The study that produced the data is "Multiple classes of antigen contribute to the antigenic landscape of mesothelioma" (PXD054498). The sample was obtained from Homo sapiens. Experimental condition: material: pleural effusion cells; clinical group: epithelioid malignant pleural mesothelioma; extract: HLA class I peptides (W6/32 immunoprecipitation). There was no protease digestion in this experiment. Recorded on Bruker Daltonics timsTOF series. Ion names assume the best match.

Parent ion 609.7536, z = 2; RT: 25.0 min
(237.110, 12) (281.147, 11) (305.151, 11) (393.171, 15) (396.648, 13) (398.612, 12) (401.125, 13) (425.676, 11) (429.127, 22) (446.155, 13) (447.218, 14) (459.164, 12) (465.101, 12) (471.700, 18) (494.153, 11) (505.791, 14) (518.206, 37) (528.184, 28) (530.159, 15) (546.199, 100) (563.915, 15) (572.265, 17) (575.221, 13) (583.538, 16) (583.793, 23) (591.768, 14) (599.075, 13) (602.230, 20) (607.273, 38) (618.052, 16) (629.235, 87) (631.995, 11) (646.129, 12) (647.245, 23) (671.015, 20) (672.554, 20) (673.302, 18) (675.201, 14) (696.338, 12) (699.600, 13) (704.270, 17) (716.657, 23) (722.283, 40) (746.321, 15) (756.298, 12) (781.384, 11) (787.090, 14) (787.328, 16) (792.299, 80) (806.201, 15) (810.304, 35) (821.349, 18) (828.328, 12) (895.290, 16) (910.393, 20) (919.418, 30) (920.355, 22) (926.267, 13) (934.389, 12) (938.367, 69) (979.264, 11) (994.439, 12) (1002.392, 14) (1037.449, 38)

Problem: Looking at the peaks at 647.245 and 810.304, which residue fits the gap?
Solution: For a gap of 163.059, the match is tyrosine (Y), with residue mass 163.063.

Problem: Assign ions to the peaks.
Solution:
* 281.147 = y2
* 393.171 = int TYQ
* 429.127 = b4-H2O
* 518.206 = a5
* 528.184 = b5-H2O
* 546.199 = b5
* 572.265 = y4
* 629.235 = b6-H2O
* 647.245 = b6
* 792.299 = b7-H2O
* 810.304 = b7
* 920.355 = b8-H2O
* 938.367 = b8

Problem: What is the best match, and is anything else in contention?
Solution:
1) DTDDVTYQVY (99%)

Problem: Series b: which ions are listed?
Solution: b5, b6, b7 and b8.

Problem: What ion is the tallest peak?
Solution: m/z 546.199 corresponds to b5, i.e. the first 5 residues (DTDDV), charge 1+.

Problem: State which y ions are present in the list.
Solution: y2 and y4.

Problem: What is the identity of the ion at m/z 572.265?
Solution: You are looking at y4 at m/z 572.265, which corresponds to the last 4 residues (YQVY), charge 1+.